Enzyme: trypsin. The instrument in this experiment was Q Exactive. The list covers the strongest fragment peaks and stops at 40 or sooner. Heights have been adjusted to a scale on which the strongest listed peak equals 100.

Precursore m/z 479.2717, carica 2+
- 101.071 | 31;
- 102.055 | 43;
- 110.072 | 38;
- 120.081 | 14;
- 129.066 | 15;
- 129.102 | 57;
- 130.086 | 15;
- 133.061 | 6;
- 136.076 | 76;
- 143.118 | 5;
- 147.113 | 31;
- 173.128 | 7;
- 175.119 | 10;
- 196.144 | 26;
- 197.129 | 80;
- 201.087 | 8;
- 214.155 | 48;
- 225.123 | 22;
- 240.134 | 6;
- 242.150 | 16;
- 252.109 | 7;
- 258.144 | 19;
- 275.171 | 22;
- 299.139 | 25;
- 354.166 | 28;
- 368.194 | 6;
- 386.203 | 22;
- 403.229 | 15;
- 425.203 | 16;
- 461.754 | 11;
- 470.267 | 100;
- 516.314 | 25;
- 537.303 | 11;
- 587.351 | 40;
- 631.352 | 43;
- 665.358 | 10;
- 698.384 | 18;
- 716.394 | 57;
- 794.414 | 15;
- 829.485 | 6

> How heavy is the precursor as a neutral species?
The value is 956.529 Da, the product of (m/z − 1.00728) and 2.

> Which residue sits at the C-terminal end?
K, that is, lysine.

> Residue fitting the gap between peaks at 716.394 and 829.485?
Observed 113.091, residue mass 113.084, matched to leucine or isoleucine (L/I).

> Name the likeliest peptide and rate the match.
  QIEALQQK [99%]

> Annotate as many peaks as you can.
m/z 101.071: a1+
m/z 102.055: E immonium
m/z 129.102: y1-H2O+
m/z 130.086: y1-NH3+
m/z 147.113: y1+
m/z 201.087: int EA
m/z 214.155: a2+
m/z 225.123: b2-NH3+
m/z 242.150: b2+
m/z 258.144: y2-NH3+
m/z 275.171: y2+
m/z 354.166: b3-NH3+
m/z 386.203: y3-NH3+
m/z 403.229: y3+
m/z 425.203: b4-NH3+
m/z 470.267: p-H2O++
m/z 516.314: y4+
m/z 537.303: b5-H2O+
m/z 587.351: y5+
m/z 665.358: b6-H2O+
m/z 698.384: y6-H2O+
m/z 716.394: y6+
m/z 829.485: y7+

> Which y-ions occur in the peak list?
y1, y2, y3, y4, y5, y6 and y7.

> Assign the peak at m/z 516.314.
What appears at m/z 516.314 is y4+, namely the last 4 residues (LQQK), charge 1+.